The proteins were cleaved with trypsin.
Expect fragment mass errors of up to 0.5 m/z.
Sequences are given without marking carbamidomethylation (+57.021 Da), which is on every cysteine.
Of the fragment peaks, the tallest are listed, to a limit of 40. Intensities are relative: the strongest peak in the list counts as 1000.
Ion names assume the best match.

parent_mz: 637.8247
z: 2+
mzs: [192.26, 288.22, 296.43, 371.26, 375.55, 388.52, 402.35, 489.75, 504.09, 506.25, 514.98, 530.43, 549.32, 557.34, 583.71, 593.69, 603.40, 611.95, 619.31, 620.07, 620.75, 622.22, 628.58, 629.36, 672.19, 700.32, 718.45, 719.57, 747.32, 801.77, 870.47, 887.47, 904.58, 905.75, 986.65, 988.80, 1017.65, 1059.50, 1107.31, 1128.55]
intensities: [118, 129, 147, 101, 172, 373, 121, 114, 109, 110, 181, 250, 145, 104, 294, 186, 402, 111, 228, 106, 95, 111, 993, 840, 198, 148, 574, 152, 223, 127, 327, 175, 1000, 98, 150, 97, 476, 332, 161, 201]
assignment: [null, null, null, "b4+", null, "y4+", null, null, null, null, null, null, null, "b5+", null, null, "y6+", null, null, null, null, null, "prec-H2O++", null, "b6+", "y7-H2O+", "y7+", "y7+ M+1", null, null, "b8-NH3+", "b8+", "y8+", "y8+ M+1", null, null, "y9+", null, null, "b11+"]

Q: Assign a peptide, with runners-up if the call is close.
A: TGVLWDNTPSGK (prob. 0.99)

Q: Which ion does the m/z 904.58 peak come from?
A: What appears at m/z 904.58 is y8+, namely the last 8 residues (WDNTPSGK), charge 1+.